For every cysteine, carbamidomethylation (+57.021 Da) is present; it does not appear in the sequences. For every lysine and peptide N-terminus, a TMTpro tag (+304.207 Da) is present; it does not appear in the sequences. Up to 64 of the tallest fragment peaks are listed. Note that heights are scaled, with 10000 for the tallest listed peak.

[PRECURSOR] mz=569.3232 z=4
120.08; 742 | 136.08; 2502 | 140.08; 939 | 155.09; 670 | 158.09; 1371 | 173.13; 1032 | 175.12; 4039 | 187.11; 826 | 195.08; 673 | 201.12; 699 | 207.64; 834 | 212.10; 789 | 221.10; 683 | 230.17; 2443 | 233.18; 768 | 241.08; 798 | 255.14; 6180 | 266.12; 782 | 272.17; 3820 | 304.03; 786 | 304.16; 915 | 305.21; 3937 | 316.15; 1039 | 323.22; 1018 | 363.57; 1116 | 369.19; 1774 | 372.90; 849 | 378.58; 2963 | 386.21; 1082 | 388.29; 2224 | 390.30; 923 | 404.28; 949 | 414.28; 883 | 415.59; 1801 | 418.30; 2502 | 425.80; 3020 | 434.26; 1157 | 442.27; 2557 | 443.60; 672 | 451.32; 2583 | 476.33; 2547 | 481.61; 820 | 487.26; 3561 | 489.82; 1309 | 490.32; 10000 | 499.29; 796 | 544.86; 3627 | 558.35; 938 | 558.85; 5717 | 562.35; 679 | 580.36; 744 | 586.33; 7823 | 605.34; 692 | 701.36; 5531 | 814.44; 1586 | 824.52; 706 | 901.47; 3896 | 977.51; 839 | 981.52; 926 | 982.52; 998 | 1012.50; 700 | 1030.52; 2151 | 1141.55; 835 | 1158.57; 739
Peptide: IKEHQESLDVTNPR
Assignment confidence: secure
Runners-up: none close
Elemental formula: C86[13C]14H166N24[15N]4O31; Precursor mass error: +0.5 ppm; Intensity explained: 64%; Bonds covered: 13 of 13; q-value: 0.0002; Stretches of unproven order: none
Ions assigned: 175.12 y1, 272.17 y2, 386.21 y3, 487.26 y4, 586.33 y5, 701.36 y6, 814.44 y7, 901.47 y8, 1030.52 y9, 1158.57 y10, 418.30 b1, 425.80 b2++, 490.32 b3++, 558.85 b4++, 372.90 b4+++, 415.59 b5+++, 158.09 y1-NH3, 255.14 y2-NH3, 369.19 y3-NH3, 1012.50 y9-H2O, 1141.55 y10-NH3, 390.30 a1, 173.13 int SL-CO, 201.12 int SL, 212.10 int NP, 266.12 int HQ, 316.15 int SLD, 562.35 int KE, 305.21 cleaved tag

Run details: The sample under study is from Rattus norvegicus. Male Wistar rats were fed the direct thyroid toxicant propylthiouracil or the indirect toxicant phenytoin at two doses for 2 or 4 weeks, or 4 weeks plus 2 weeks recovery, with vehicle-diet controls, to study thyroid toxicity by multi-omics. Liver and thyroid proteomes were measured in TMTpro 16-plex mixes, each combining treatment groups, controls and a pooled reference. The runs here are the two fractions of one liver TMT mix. Experimental condition: strain: Wistar (RjHan:WI), male; material: liver; fraction: 2. Enzyme: trypsin. The instrument was Q Exactive HF, and the fragmentation method was HCD.